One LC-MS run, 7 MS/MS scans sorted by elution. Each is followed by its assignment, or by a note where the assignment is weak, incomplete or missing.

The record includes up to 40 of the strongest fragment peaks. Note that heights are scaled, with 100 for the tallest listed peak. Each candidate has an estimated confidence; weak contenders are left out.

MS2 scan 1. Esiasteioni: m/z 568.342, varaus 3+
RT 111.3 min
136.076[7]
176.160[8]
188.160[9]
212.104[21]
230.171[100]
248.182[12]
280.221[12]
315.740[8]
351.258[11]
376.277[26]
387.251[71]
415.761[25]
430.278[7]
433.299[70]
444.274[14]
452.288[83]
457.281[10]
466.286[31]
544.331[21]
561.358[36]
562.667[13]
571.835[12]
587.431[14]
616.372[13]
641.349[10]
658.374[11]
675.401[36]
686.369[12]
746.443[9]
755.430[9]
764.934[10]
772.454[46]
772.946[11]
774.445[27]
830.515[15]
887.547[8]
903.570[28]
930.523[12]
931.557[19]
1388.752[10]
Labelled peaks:
376.277 y1 +K(tmt)
433.299 y2 +G
561.358 y3 +Q
675.401 y4 +N
772.454 y5 +P
930.523 y7 +GT
587.431 b1 +(tmt)-K(tmt)
387.251 b3²⁺ +GE
830.515 b4 +G
415.761 b4²⁺
931.557 b5 +T
466.286 b5²⁺
571.835 b7²⁺ +PN
544.331 y3-NH3
658.374 y4-NH3
755.430 y5-NH3
457.281 b5-H2O²⁺
903.570 a5
562.667 precursor-NH3³⁺
212.104 int PN
230.171 whole tag
Peptide call: (tmt)-K(tmt)GEGTPNQGK(tmt) (0.75)

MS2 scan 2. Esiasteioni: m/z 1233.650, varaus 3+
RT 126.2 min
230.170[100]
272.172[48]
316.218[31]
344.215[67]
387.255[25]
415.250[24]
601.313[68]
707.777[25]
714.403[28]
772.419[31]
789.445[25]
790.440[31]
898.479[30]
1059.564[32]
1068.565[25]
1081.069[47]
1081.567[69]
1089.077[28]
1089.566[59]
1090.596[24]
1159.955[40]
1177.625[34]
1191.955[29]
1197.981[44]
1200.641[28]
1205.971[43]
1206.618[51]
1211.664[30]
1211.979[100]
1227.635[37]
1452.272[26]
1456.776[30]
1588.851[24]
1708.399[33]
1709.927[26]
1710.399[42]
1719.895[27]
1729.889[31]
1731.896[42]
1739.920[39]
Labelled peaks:
272.172 y2 +PR
789.445 y6
1059.564 y8 +RN
1089.077 y19²⁺
344.215 b1 +(tmt)-N
415.250 b2 +A
601.313 b4 +GE
714.403 b5 +I
772.419 y6-NH3
1719.895 y14-H2O
1206.618 b19-NH3²⁺
316.218 a1
387.255 a2
230.170 whole tag
Peptide call: (tmt)-NAGEIGEM(ox)K(tmt)DGVPEGTQLQAHRNPTYRPR at M+3 (0.55); or (tmt)-NAGEIGEM(ox)K(tmt)DGVPEGTQLQAHRN(deam)PTYRPR at M+2 (0.25)

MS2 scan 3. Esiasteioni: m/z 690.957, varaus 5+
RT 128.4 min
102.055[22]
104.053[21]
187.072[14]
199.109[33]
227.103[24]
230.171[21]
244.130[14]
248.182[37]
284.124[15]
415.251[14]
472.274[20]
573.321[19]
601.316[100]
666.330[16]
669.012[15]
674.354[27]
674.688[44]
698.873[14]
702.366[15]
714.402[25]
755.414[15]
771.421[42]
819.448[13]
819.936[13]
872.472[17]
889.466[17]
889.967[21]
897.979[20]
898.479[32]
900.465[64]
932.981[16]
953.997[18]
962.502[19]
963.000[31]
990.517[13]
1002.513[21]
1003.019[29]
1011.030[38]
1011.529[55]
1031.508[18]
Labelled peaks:
897.979 y15²⁺
962.502 y16²⁺ +E
1011.030 y17²⁺ +P
674.354 y17³⁺
666.330 b11²⁺
771.421 y6-H2O
889.466 y15-NH3²⁺
953.997 y16-NH3²⁺
1002.513 y17-NH3²⁺
284.124 int PEG
102.055 imm. E
104.053 imm. M
230.171 whole tag
674.688 y17³⁺ M+1
889.967 y15-NH3²⁺ M+1
898.479 y15²⁺ M+1
963.000 y16²⁺ M+1
1003.019 y17-NH3²⁺ M+1
1011.529 y17²⁺ M+1
Peptide call: NAGEIGEMK(tmt)DGVPEGTQLQAHRNPTYRPR (0.60)

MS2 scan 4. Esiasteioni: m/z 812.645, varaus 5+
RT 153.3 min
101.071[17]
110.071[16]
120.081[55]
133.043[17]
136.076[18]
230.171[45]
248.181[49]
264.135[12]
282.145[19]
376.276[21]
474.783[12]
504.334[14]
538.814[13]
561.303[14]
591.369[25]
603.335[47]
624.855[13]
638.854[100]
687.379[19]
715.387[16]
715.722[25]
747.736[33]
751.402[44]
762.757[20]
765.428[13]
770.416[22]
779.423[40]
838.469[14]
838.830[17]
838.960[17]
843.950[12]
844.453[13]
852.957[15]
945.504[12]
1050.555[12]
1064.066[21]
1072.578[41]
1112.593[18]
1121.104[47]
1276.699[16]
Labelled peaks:
945.504 y7
1072.578 y16²⁺
715.387 y16³⁺
1121.104 y17²⁺ +P
747.736 y17³⁺
474.783 b4²⁺
538.814 b5²⁺ +Q
603.335 b6²⁺ +E
1276.699 b7 +A
638.854 b7²⁺
687.379 b8²⁺ +P
779.423 b10²⁺ +PS
852.957 b11²⁺ +F
751.402 y10-NH3²⁺
1064.066 y16-NH3²⁺
1112.593 y17-NH3²⁺
770.416 b10-H2O²⁺
843.950 b11-H2O²⁺
264.135 int PPS-H2O
282.145 int PPS
101.071 imm. Q
120.081 imm. F
230.171 whole tag
715.722 y16³⁺ M+1
844.453 b11-H2O²⁺ M+1
Peptide call: (tmt)-TEMK(tmt)QEAPPSFLPPEASQLK(tmt)TDRPQFQNR at M+1 (0.90)

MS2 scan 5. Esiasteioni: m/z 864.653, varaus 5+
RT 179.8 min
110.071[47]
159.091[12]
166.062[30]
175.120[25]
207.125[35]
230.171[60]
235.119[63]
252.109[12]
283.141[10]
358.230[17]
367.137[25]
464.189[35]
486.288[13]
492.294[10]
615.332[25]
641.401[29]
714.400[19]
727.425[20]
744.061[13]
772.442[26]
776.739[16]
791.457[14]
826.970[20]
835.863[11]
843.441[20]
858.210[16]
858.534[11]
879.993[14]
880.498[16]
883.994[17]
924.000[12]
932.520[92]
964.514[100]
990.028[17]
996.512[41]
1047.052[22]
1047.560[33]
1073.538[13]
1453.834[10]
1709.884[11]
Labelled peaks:
175.120 y1 +R
492.294 y4 +FVA
641.401 y9²⁺
1453.834 y11 +GD
727.425 y11²⁺
791.457 y12²⁺ +Q
826.970 y13²⁺ +A
883.994 y14²⁺ +N
932.520 y15²⁺ +P
990.028 y16²⁺ +D
1047.052 y17²⁺ +N
744.061 y18³⁺ +H
358.230 b1 +(tmt)-Q
486.288 b2 +Q
615.332 b3 +E
714.400 b4 +V
843.441 b5 +E
1073.538 b7 +TE
772.442 b9²⁺ +LK(tmt)
996.512 b12²⁺ +M(ox)WD
924.000 y15-NH3²⁺
207.125 int PH-CO
235.119 int PH
252.109 int HN
283.141 int PNA
367.137 int HND
464.189 int DPHN
110.071 imm. H
159.091 imm. W
230.171 whole tag
1047.560 y17²⁺ M+1
Peptide call: (tmt)-QQEVETELK(tmt)M(ox)WDPHNDPNAQGDAFK(tmt)TLFVAR at M+1 (0.50); or (tmt)-QQEVETELK(tmt)MW(ox)DPHNDPNAQGDAFK(tmt)TLFVAR at M+1 (0.45)

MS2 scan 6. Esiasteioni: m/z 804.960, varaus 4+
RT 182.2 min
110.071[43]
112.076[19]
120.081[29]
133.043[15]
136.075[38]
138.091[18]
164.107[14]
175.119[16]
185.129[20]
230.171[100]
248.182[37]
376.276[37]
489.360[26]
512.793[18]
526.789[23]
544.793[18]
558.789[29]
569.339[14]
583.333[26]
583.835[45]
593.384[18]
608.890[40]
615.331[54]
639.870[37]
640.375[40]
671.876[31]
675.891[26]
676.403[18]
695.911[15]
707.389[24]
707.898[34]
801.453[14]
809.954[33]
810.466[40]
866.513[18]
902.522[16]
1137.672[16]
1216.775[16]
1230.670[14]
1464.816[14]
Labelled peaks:
376.276 y1 +K(tmt)
489.360 y2 +I
1216.775 y7
608.890 y7²⁺
695.911 y9²⁺ +SS
809.954 y12²⁺ +GGN
866.513 y13²⁺ +L
558.789 b7²⁺
615.331 b8²⁺ +L
671.876 b9²⁺ +L
707.389 b10²⁺ +A
801.453 y12-NH3²⁺
136.075 imm. Y
230.171 whole tag
Peptide call: (tmt)-M(ox)RYVASYLLAALGGNSSPSAK(tmt)DIK(tmt) at M+1 (0.85)

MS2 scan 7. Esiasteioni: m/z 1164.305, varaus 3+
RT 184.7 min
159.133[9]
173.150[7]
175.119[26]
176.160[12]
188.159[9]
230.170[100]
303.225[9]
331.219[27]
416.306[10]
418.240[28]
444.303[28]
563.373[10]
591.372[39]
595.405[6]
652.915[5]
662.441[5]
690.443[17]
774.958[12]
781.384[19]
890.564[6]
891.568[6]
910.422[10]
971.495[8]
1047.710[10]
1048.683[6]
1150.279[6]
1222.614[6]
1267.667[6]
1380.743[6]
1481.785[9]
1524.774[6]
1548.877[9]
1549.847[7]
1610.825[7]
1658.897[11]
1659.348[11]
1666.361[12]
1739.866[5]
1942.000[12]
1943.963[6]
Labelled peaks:
175.119 y1 +R
418.240 y4 +GSV
781.384 y7 +SFE
910.422 y8 +E
1267.667 y9 +K(tmt)
1380.743 y10 +L
1942.000 y15
971.495 y15²⁺
331.219 b1 +(tmt)-T
444.303 b2 +L
591.372 b3 +F
690.443 b4 +V
1047.710 b5 +K(tmt)
652.915 b8²⁺ +GLS
1548.877 b10 +ED
774.958 b10²⁺
303.225 a1
416.306 a2
563.373 a3
662.441 a4
230.170 whole tag
Peptide call: (tmt)-TLFVK(tmt)GLSEDTTEETLK(tmt)ESFEGSVR at M+1 (0.99)

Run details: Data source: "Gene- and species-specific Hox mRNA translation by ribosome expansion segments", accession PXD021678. The sample material stems from Mus musculus. The sample: strain: C3H/10T1/2; material: cell lysate; extract: 4xS1m aptamer RNA pulldown, RNase A eluate. Cleavage enzyme: trypsin. Instrument: LTQ Orbitrap Elite, HCD.